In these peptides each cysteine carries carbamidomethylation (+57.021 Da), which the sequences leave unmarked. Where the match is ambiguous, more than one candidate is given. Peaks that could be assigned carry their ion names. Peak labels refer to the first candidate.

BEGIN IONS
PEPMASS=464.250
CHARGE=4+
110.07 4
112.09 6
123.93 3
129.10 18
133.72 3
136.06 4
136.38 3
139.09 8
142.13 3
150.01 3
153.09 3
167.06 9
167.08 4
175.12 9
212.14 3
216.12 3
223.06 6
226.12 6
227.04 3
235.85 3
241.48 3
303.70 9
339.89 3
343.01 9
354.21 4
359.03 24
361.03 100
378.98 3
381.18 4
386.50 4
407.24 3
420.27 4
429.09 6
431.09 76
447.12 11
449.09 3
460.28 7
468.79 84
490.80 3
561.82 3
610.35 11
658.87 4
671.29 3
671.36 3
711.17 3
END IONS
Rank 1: unassigned

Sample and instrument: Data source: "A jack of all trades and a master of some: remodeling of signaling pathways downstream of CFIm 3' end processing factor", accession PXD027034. Sample species: Homo sapiens. Experimental condition: material: cultured cells (cell line). Acquired on Q Exactive HF.